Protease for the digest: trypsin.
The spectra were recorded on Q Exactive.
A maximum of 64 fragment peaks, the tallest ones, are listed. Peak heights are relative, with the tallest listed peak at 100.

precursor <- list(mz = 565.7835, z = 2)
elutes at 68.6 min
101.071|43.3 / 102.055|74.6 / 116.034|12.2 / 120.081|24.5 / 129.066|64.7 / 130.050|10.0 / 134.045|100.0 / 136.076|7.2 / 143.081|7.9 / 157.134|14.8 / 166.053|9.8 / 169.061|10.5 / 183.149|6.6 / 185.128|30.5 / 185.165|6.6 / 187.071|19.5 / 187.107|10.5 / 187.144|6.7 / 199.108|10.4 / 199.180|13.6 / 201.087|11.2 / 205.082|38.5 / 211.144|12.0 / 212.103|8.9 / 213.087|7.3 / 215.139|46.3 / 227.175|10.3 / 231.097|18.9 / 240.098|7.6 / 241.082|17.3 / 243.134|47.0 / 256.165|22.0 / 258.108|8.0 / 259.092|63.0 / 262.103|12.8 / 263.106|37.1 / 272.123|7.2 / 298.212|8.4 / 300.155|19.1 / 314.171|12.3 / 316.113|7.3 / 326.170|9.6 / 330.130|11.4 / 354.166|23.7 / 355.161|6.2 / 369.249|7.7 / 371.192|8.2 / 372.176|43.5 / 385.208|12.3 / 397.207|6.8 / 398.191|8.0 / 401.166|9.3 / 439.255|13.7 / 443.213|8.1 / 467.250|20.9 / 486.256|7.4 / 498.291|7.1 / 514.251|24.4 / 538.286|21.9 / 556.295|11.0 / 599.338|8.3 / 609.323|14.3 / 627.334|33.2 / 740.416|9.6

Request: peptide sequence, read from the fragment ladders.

A precursor at m/z 565.7835 with charge 2+ means a neutral mass of 1129.552 Da.

Reading from the C-terminal end, the y series starts at water plus a proton (19.018):
y1 134.045: +115.027 = D
y2 205.082: +71.037 = A
y3 262.103: +57.021 = G
Remaining mass between the last y ion and MH+: 868.46 = a gap, not read here

b-ion ladder, read starting at the N-terminus, from a single proton (1.007):
b2 259.092: +258.085 = tentatively E + E
b3 372.176: +113.084 = L/I
b5 556.295: +184.119 = a gap consistent with A + L/I
b6 627.334: +71.039 = A
b7 740.416: +113.082 = L/I

Across the two ladders, b 740.416 to the complement of y 262.103: 129.05 = E

These singly charged ions give only part of the sequence: [258.085]L[184.119]ALEGAD. I and L are not distinguished.

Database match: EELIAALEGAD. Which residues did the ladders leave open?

258.085 = EE (calculated 258.085)
184.119 = IA (calculated 184.121)
Whole peptide: calculated 1129.550 Da, measured 1129.552.

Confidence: 0.99
Ions assigned: y1 (134.05), y2 (205.08), y3 (262.10), b2 (259.09), b3 (372.18), b5 (556.30), b6 (627.33), b7 (740.42), y1-H2O (116.03), y2-H2O (187.07), b2-H2O (241.08), b3-H2O (354.17), b4-H2O (467.25), b5-H2O (538.29), b6-H2O (609.32), a1 (102.06), a2 (231.10), a6 (599.34), internal GA-CO (101.07), internal GA (129.07), internal AA (143.08), internal IA-CO (157.13), internal IA (185.13), internal LI-CO (199.18), internal EL-CO (215.14), internal LI (227.18), internal EGA-H2O (240.10), internal EL (243.13), internal IAA (256.17), internal EGA (258.11), internal LIA (298.21), internal LEG (300.16), internal ALE (314.17), internal LIAA (369.25), internal ALEG (371.19), internal AALE (385.21)